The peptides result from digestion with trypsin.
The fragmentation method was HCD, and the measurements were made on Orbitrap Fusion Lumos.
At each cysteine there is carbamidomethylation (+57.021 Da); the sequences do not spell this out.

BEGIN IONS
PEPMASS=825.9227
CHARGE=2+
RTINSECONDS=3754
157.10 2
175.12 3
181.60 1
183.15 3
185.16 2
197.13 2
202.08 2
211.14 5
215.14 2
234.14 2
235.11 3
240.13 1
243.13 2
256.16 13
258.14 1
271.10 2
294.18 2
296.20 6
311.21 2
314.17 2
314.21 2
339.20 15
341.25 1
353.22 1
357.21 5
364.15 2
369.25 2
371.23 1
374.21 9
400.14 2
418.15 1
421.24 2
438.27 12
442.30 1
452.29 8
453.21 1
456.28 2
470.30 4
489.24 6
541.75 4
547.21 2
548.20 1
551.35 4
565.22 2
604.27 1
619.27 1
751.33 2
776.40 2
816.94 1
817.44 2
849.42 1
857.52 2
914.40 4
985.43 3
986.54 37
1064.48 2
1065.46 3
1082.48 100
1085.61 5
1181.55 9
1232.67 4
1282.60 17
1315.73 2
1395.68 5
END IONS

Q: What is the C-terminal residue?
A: Residue: arginine (R).

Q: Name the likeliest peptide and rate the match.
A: GVVITVPAYFDDAQR (high)

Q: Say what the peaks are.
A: y1 +R 175.12, y3 +AQ 374.21, y4 +D 489.24, y5 +D 604.27, y6 +F 751.33, y7 +Y 914.40, y8 +A 985.43, y9 +P 1082.48, y9^2+ 541.75, y10 +V 1181.55, y11 +T 1282.60, y12 +I 1395.68, b2 +GV 157.10, b3 +V 256.16, b4 +I 369.25, b5 +T 470.30, y9-H2O 1064.48, y9-NH3 1065.46, b5-H2O 452.29, b6-H2O 551.35, a4 341.25, a5 442.30, int(VP) 197.13, int(IT) 215.14, int(AY) 235.11, int(VIT-H2O) 296.20, int(VIT) 314.21